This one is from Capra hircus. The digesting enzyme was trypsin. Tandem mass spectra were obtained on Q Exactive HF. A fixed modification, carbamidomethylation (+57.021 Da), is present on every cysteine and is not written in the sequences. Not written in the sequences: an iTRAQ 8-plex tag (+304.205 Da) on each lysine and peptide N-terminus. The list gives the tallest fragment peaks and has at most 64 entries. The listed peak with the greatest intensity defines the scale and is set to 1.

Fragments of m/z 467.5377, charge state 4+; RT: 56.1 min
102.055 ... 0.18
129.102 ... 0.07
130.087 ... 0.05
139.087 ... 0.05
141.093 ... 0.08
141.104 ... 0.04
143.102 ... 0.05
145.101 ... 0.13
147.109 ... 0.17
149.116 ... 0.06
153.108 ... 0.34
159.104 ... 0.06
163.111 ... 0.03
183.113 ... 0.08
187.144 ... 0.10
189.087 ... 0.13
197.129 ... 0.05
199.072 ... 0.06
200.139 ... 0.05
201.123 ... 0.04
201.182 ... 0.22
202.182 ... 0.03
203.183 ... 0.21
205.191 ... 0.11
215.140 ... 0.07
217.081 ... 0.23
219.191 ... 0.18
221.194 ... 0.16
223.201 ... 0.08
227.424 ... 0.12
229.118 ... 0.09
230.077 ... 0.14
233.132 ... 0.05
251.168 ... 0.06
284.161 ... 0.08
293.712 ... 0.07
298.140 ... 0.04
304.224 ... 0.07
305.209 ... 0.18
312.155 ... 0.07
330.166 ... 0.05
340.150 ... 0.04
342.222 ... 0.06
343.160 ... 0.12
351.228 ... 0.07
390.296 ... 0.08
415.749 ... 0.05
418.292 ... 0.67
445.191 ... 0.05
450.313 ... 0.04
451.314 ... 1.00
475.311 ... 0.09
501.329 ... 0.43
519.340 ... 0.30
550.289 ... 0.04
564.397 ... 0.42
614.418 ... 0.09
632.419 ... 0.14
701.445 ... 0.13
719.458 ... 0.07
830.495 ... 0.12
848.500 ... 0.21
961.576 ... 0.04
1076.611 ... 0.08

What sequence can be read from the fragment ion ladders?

Given a precursor m/z of 467.5377 and a charge of 4+, the neutral mass equals 1866.122 Da.

Take a proton (1.007) as the start and read the b series from the N-terminus:
b1 418.292: +417.285 = L/I with the terminal +304.21
b2 519.340: +101.048 = T
b3 632.419: +113.079 = L/I
b4 719.458: +87.039 = S
b5 848.500: +129.042 = E
b6 961.576: +113.076 = L/I
b7 1076.611: +115.035 = D
Difference between MH+ less water and the last b ion: 772.51 = a gap that this step does not resolve

The steps fix LTLSELD(772.51 Da), where a mass stands for residues that they leave open. Leu and Ile weigh the same, so both are written L.

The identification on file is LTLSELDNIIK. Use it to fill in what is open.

NIIK[iTRAQ8plex] weighs 772.511, for the gap of 772.51.
Peptide mass: 1866.129 Da (calculated).

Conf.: 99%
Peak identities:
* 102.055 = imm E
* 183.113 = internal LS-H2O
* 189.087 = internal SE-CO
* 199.072 = internal SE-H2O
* 201.123 = internal LS
* 217.081 = internal SE
* 229.118 = internal LD
* 230.077 = internal DN
* 305.209 = tag ion
* 312.155 = internal LSE-H2O
* 330.166 = internal LSE
* 343.160 = internal LDN
* 390.296 = a1+
* 418.292 = b1+
* 445.191 = internal SELD
* 451.314 = y1+
* 501.329 = b2-H2O+
* 519.340 = b2+
* 564.397 = y2+
* 614.418 = b3-H2O+
* 632.419 = b3+
* 701.445 = b4-H2O+
* 719.458 = b4+
* 830.495 = b5-H2O+
* 848.500 = b5+
* 961.576 = b6+
* 1076.611 = b7+